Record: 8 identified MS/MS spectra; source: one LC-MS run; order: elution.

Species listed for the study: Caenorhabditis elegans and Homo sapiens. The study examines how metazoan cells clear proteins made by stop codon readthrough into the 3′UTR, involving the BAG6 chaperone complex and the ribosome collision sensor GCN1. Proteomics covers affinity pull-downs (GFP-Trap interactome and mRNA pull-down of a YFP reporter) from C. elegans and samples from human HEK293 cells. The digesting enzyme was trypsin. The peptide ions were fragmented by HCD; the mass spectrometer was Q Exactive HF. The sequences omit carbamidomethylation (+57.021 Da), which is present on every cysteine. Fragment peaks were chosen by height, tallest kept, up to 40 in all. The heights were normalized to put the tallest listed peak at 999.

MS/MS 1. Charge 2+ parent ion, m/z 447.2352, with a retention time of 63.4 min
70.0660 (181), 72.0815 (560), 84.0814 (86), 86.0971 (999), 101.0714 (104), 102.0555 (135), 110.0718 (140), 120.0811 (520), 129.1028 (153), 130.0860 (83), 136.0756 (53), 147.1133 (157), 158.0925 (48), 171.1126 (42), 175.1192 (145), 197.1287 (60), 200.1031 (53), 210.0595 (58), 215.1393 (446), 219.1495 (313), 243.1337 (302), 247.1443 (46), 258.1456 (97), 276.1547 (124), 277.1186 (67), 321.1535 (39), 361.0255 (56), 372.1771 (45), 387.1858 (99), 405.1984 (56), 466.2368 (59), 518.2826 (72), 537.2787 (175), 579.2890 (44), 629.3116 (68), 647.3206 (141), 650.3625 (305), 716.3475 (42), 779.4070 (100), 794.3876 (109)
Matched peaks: 147.1133 (y1), 276.1547 (y2), 405.1984 (y3), 518.2826 (y4), 647.3206 (y5), 794.3876 (y6), 247.1443 (b2), 129.1028 (y1-H2O), 130.0860 (y1-NH3), 258.1456 (y2-H2O), 387.1858 (y3-H2O), 629.3116 (y5-H2O), 219.1495 (a2), 215.1393 (internal-EL-CO), 243.1337 (internal-EL), 277.1186 (internal-FE), 372.1771 (internal-ELE), 72.0815 (Imm-V), 84.0814 (Imm-K-NH3), 86.0971 (Imm-L/I), 102.0555 (Imm-E), 120.0811 (Imm-F)
Putative IDs:
1) VFELEEK	99%
Monoisotopic mass: 892.4542 Da

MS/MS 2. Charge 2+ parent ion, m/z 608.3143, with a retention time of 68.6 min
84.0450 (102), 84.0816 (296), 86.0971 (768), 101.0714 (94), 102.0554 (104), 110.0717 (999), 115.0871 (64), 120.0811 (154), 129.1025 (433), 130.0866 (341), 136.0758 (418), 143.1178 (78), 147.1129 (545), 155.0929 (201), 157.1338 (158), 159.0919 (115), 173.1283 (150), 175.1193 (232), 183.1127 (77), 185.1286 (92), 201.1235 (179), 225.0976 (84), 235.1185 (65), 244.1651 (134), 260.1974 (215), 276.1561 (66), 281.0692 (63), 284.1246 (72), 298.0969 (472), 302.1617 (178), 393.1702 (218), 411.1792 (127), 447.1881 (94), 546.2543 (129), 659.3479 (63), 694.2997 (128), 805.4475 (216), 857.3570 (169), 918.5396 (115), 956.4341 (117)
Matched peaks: 147.1129 (y1), 260.1974 (y2), 805.4475 (y7), 918.5396 (y8), 298.0969 (b2), 411.1792 (b3), 694.2997 (b6), 857.3570 (b7), 956.4341 (b8), 129.1025 (y1-H2O), 130.0866 (y1-NH3), 393.1702 (b3-H2O), 284.1246 (internal-PEG), 447.1881 (internal-PEGY), 546.2543 (internal-PEGYV), 84.0450 (Imm-E-H2O), 84.0816 (Imm-K-NH3), 86.0971 (Imm-L/I), 102.0554 (Imm-E), 110.0717 (Imm-H), 136.0758 (Imm-Y)
Putative IDs:
1) HCLPEGYVLK	99%
Monoisotopic mass: 1214.6118 Da | Source protein: Zinc finger CCCH domain-containing protein 15 homolog (F27D4.4, Q93618)

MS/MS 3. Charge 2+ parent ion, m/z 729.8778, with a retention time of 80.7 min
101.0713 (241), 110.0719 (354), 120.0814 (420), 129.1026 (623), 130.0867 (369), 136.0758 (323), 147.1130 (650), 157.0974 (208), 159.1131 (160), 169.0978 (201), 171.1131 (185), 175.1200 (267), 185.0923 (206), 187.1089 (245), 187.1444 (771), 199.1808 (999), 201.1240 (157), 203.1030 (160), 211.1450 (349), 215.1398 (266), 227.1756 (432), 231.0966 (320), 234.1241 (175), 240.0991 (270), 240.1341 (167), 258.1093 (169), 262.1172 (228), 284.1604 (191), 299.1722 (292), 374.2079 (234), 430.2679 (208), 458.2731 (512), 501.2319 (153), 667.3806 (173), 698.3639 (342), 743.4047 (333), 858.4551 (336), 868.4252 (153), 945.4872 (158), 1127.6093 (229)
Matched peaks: 175.1200 (y1), 458.2731 (y4), 743.4047 (y7), 1127.6093 (y11), 231.0966 (b2), 203.1030 (a2)
Putative IDs:
1) TETPSSIAVDPVSR	90%
Monoisotopic mass: 1457.7362 Da | Source protein: Low-density lipoprotein receptor-related protein (lrp-1, Q04833)

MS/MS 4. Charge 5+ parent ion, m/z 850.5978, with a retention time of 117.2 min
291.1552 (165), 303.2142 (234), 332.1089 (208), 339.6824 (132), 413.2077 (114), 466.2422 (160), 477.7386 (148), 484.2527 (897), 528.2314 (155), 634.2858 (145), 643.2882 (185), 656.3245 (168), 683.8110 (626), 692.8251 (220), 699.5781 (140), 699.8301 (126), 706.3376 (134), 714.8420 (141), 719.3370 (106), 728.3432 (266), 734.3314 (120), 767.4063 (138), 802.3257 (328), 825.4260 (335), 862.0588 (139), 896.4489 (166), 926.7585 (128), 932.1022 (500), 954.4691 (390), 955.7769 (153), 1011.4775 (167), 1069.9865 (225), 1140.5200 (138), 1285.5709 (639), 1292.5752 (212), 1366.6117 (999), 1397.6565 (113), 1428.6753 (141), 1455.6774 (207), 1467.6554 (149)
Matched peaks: 303.2142 (y2), 767.4063 (y6), 896.4489 (y7), 1011.4775 (y8), 1140.5200 (y9), 1366.6117 (y11), 683.8110 (y11^2), 1467.6554 (y12), 734.3314 (y12^2), 1069.9865 (y18^2), 1292.5752 (y22^2), 862.0588 (y22^3), 1397.6565 (y24^2), 932.1022 (y24^3), 955.7769 (y25^3), 484.2527 (b4), 291.1552 (b5^2), 339.6824 (b6^2), 825.4260 (b7), 954.4691 (b8), 477.7386 (b8^2), 1285.5709 (b11), 643.2882 (b11^2), 692.8251 (b12^2), 1455.6774 (b13), 728.3432 (b13^2), 466.2422 (b4-H2O), 634.2858 (b11-H2O^2), 719.3370 (b13-H2O^2), 332.1089 (internal-TDD), 528.2314 (internal-PLSDD), 656.3245 (internal-PLSDDK)
Putative IDs:
1) REPTPPFETDDVAPLSDDKPQFGNQTPEEDETTFDRK	90%
Monoisotopic mass: 4247.9407 Da | Source protein: Reticulon-like protein (ret-1, G5EDI2)

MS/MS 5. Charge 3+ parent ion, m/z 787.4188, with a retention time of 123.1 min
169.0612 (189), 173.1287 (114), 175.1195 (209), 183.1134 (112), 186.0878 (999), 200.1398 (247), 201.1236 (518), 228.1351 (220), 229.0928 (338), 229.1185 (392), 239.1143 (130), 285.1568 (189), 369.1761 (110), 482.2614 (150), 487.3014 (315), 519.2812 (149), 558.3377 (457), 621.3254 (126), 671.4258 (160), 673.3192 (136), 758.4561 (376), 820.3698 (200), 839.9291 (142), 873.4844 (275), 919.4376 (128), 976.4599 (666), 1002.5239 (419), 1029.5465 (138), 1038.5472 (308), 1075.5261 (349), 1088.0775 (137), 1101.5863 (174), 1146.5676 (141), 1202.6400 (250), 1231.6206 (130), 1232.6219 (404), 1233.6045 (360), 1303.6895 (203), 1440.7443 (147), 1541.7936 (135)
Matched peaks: 175.1195 (y1), 487.3014 (y5), 558.3377 (y6), 671.4258 (y7), 758.4561 (y8), 873.4844 (y9), 1002.5239 (y10), 1101.5863 (y11), 1202.6400 (y12), 1303.6895 (y13), 1440.7443 (y14), 1541.7936 (y15), 839.9291 (y16^2), 1038.5472 (y20^2), 1088.0775 (y21^2), 186.0878 (b2), 285.1568 (b3), 1029.5465 (y20-H2O^2), 169.0612 (b2-NH3), 621.3254 (b12-H2O^2), 173.1287 (internal-TV-CO), 183.1134 (internal-TV-H2O), 200.1398 (internal-NL-CO), 201.1236 (internal-TV), 228.1351 (internal-NL), 229.1185 (internal-VE), 239.1143 (internal-HT)
Putative IDs:
1) ANVGNLLHTHTTVEDSLAGLAAR	99%
Monoisotopic mass: 2359.2244 Da | Source protein: Uncharacterized protein ZK1236.5 (ZK1236.5, P34621)

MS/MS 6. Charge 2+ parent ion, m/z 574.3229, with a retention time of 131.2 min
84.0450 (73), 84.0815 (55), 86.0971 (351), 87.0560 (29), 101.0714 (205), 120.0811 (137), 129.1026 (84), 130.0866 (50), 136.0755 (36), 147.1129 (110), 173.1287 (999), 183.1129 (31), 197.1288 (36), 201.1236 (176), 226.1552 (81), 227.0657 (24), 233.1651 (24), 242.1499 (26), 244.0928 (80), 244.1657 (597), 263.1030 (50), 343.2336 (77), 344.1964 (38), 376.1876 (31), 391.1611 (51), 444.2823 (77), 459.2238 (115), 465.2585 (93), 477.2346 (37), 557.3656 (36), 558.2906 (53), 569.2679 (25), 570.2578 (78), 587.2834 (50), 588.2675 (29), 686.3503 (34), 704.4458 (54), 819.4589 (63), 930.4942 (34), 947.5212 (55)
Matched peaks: 147.1129 (y1), 244.1657 (y2), 343.2336 (y3), 444.2823 (y4), 557.3656 (y5), 819.4589 (y7), 947.5212 (y8), 201.1236 (b2), 129.1026 (y1-H2O), 130.0866 (y1-NH3), 226.1552 (y2-H2O), 930.4942 (y8-NH3), 465.2585 (y8-H2O^2), 183.1129 (b2-H2O), 686.3503 (b6-H2O), 173.1287 (a2), 197.1288 (internal-VP), 242.1499 (internal-LQ), 244.0928 (internal-QD), 263.1030 (internal-DF), 376.1876 (internal-DFL), 391.1611 (internal-QDF), 477.2346 (internal-DFLT), 84.0450 (Imm-Q-NH3), 84.0815 (Imm-K-NH3), 86.0971 (Imm-L/I), 101.0714 (Imm-Q), 120.0811 (Imm-F)
Putative IDs:
1) SLQDFLTVPK	99%
Monoisotopic mass: 1146.6285 Da | Source protein: GLOBIN domain-containing protein (CELE_F23D12.11, C6KRL2)

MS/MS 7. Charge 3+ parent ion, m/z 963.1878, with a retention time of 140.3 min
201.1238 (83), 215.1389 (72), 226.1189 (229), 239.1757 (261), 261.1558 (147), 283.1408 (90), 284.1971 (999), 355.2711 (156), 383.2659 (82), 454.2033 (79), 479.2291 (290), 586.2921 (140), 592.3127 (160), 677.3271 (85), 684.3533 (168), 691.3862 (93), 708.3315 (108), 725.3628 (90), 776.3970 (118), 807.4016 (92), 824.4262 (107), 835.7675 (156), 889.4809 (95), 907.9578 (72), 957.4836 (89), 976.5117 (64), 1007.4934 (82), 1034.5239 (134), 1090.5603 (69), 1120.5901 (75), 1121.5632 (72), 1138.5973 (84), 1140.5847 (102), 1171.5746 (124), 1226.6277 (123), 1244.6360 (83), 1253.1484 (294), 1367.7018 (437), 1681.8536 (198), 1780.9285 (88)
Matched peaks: 261.1558 (y2), 479.2291 (y4), 592.3127 (y5), 691.3862 (y6), 1034.5239 (y9), 1171.5746 (y10), 586.2921 (y10^2), 1367.7018 (y12), 684.3533 (y12^2), 1681.8536 (y16), 1780.9285 (y17), 1140.5847 (y23^2), 1253.1484 (y25^2), 284.1971 (b3), 383.2659 (b4), 1244.6360 (y25-NH3^2), 355.2711 (a4), 201.1238 (internal-SI), 226.1189 (internal-PQ), 283.1408 (internal-PQG), 454.2033 (internal-PQGGN), 677.3271 (internal-PVHDEV)
Putative IDs:
1) LAVVPQGGNTGLVGGSIPVHDEVVISMNK	90%
Monoisotopic mass: 2886.5273 Da | Source protein: D-2-hydroxyglutarate dehydrogenase, mitochondrial (dhgd-1, G5EE46)

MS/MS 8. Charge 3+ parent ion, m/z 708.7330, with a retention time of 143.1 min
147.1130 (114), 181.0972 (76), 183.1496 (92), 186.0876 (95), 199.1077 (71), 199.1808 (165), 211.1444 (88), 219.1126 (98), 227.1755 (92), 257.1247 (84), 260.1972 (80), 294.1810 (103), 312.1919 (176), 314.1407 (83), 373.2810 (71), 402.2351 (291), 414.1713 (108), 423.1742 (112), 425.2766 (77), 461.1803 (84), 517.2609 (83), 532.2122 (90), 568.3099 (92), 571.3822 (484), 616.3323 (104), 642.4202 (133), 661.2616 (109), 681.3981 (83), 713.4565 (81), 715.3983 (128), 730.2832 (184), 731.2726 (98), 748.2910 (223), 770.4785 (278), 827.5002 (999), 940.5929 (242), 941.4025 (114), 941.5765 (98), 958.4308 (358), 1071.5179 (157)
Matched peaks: 147.1130 (y1), 260.1972 (y2), 373.2810 (y3), 571.3822 (y5), 642.4202 (y6), 713.4565 (y7), 770.4785 (y8), 827.5002 (y9), 186.0876 (b2), 461.1803 (b4), 661.2616 (b6), 748.2910 (b7), 958.4308 (b9), 1071.5179 (b10), 730.2832 (b7-H2O), 731.2726 (b7-NH3), 941.4025 (b9-NH3), 181.0972 (internal-PT-H2O), 183.1496 (internal-PL-CO), 199.1077 (internal-PT), 199.1808 (internal-LL-CO), 211.1444 (internal-PL), 227.1755 (internal-LL), 257.1247 (internal-GGAA), 294.1810 (internal-PTL-H2O), 312.1919 (internal-PTL), 425.2766 (internal-PTLL)
Putative IDs:
1) NAQM(+15.99)AESPLLLIGGAAPTLLK	99%
Monoisotopic mass: 2123.1660 Da | Source protein: 2-hydroxyacyl-CoA lyase 2 (T26C12.1, O61856)